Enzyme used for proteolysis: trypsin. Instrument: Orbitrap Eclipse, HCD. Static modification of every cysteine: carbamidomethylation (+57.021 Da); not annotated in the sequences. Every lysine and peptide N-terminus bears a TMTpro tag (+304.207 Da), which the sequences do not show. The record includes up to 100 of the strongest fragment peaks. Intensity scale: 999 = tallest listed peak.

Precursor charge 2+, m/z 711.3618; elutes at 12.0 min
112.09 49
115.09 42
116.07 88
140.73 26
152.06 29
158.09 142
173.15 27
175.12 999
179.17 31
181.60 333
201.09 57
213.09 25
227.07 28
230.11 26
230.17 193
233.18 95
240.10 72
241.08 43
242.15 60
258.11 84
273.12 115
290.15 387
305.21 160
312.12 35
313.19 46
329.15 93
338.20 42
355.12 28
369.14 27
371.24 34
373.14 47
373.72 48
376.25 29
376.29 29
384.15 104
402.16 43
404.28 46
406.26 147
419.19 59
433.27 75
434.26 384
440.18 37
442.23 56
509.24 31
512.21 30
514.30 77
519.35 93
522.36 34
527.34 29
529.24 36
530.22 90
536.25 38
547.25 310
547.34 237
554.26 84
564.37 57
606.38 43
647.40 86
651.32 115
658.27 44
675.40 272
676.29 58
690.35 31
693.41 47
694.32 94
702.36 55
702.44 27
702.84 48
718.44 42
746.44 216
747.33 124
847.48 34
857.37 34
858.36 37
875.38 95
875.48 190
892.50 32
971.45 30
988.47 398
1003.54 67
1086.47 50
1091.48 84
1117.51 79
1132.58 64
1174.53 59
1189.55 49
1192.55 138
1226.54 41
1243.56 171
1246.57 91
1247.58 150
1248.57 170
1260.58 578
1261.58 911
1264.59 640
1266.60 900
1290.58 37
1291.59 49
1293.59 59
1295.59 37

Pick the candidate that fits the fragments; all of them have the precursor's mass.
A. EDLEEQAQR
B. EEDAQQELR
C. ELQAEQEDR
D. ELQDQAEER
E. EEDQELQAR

Result: C, ELQAEQEDR.

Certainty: confident, 99%
Explained peaks: {"175.12": "y1", "290.15": "y2", "419.19": "y3", "547.25": "y4", "676.29": "y5", "747.33": "y6", "875.38": "y7", "988.47": "y8", "434.26": "b1", "547.34": "b2", "675.40": "b3", "746.44": "b4", "875.48": "b5", "1003.54": "b6", "1132.58": "b7", "158.09": "y1-NH3", "273.12": "y2-NH3", "402.16": "y3-NH3", "529.24": "y4-H2O", "530.22": "y4-NH3", "658.27": "y5-H2O", "857.37": "y7-H2O", "858.36": "y7-NH3", "971.45": "y8-NH3", "406.26": "a1", "519.35": "a2", "647.40": "a3", "718.44": "a4", "847.48": "a5", "702.36": "p-H2O²⁺", "313.19": "int. LQA", "329.15": "int. QAE", "355.12": "int. QED-H2O", "373.14": "int. QED", "442.23": "int. LQAE", "112.09": "imm(R-NH3)", "305.21": "whole tag"}